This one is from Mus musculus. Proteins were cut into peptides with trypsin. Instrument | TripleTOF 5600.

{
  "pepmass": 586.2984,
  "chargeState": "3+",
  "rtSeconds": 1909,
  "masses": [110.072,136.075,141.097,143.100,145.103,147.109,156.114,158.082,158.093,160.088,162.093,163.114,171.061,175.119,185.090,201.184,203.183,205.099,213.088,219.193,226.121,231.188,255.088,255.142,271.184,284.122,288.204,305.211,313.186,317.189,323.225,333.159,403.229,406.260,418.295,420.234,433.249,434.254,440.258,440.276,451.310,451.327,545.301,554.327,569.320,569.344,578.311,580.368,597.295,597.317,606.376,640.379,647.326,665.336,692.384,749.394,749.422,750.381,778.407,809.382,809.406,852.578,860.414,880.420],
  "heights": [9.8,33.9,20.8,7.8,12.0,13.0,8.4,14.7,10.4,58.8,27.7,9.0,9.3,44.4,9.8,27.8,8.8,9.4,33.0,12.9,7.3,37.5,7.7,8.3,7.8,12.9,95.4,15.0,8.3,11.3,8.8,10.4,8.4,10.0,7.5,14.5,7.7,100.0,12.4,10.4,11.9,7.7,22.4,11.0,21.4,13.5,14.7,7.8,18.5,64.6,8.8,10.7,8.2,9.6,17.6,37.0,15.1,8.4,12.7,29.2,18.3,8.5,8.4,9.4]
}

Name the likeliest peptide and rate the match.
[+304.2054]-EYPDAQGFAADIR (0.99)

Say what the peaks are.
mz,ion
136.075,imm(Y)
158.093,y1-17
175.119,y1
185.090,internal PD-28
213.088,internal PD
284.122,internal PDA
288.204,y2
305.211,tag ion
403.229,y3
406.260,a1
434.254,b1
545.301,y5
569.320,a2
597.317,b2
692.384,y6
749.394,y7
809.406,b4
860.414,y8-17
880.420,b5

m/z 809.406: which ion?
The peak at m/z 809.406 belongs to b4, i.e. the first 4 residues (EYPD), charge 1+.